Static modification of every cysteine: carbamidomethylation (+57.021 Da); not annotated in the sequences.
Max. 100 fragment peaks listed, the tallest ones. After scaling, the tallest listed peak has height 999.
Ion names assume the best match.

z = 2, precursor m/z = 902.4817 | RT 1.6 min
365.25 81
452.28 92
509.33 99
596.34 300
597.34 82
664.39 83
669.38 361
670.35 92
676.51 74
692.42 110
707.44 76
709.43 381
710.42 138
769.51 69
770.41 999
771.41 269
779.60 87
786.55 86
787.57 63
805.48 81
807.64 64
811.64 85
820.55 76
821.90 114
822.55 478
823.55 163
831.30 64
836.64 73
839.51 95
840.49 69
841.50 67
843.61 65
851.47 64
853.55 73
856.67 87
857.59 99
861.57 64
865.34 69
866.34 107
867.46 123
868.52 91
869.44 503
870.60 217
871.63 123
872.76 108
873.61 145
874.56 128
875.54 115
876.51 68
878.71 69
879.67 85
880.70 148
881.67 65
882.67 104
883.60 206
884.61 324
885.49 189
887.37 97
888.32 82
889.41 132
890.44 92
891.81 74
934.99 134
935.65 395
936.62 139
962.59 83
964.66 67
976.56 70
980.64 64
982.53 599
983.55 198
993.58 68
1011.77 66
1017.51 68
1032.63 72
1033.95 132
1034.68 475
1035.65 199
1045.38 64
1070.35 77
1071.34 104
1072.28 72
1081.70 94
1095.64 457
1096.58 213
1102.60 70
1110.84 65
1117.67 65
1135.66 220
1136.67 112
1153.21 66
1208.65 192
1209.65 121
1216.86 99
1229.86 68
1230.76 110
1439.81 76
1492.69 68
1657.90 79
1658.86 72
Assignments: y3 365.25; y4 452.28; y5 509.33; y6 669.38; y7 770.41; y8 869.44; y9 982.53; y10 1095.64; y11 1208.65; b5 596.34; b6 709.43; b7 822.55; b8 935.65; b9 1034.68; b10 1135.66; b13 1439.81; b15 1657.90; y8-H2O 851.47; y9-H2O 964.66; b6-NH3 692.42; b7-NH3 805.48; b10-H2O 1117.67; b5 isotope 597.34; y6 isotope 670.35; b6 isotope 710.42; y7 isotope 771.41; b7 isotope 823.55; y8 isotope 870.60; b8 isotope 936.62; y9 isotope 983.55; b9 isotope 1035.65; y10 isotope 1096.58; b10 isotope 1136.67; y11 isotope 1209.65; b15 isotope 1658.86
Top candidate: (+26)-VLNNEIILVTCGSAFK
Assignment confidence: probable, 90%
Runners-up: nothing close
Mods: an acetaldehyde adduct on the N-terminus
Precursor error: -6.2 ppm
Cleavages seen: 10 of 15
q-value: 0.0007

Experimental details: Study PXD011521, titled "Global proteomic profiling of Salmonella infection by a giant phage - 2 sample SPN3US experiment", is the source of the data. The digest was prepared with trypsin. Spectra were acquired on LTQ Orbitrap Velos. Fragment tolerance: 0.5 m/z.